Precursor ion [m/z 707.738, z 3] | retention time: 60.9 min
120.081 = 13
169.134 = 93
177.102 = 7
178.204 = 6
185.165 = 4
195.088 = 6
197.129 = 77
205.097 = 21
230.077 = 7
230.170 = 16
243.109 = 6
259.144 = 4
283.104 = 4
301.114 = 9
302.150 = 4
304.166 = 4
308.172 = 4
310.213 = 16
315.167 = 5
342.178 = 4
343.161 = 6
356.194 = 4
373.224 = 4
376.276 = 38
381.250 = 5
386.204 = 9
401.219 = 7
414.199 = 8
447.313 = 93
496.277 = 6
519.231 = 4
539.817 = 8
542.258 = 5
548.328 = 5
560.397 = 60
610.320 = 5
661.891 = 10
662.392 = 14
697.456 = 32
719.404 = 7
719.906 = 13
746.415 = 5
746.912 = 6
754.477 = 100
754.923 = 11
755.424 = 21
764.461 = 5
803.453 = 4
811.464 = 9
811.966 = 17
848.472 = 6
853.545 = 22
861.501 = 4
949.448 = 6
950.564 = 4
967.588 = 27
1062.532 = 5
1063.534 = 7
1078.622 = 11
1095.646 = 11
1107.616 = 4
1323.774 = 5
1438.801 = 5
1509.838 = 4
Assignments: y1+ +K(+229.16) at 376.276; y2+ +A at 447.313; y3+ +I at 560.397; y4+ +H at 697.456; y5+ +G at 754.477; y6+ +V at 853.545; y7+ +N at 967.588; y8+ +Q at 1095.646; y8++ at 548.328; y11++ +GGI at 661.891; y12++ +D at 719.404; y13++ +A at 754.923; y14++ +I at 811.464; b2+ +FG at 205.097; b3+ +V at 304.166; b4+ +P at 401.219; y7-NH3+ at 950.564; y8-NH3+ at 1078.622; y8-NH3++ at 539.817; y13-NH3++ at 746.415; a2+ at 177.102; a4+ at 373.224; VP-CO internal at 169.134; GH internal at 195.088; VP internal at 197.129; DGG internal at 230.077; QN internal at 243.109; ADGG internal at 301.114; GHI internal at 308.172; PVI internal at 310.213; QNV internal at 342.178; DGGI internal at 343.161; IQN internal at 356.194; PVIA internal at 381.250; PVIAD internal at 496.277; immonium F at 120.081; cleaved tag at 230.170; y11++ isotope at 662.392; y13-NH3++ isotope at 746.912; y14++ isotope at 811.966
Best match: FGVPVIADGGIQNVGHIAK(+229.16) (confidence 99%)
Chemical formula: C94[13C]4H158N25[15N]O26 | Explained intensity: 84% | Cleavages seen: 15 of 18 | Organism: Mus musculus

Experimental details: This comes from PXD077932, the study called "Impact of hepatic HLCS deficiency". Origin (species): Mus musculus. Recorded for this sample: run type: fraction series; material: liver; genotype: Hlcs floxed; time: 24 h fasted; tmt mix: eGFP-injected control and iCre-injected Hlcs liver knockout; fraction: 5. Enzyme: trypsin. Instrument: Orbitrap Fusion Lumos, HCD.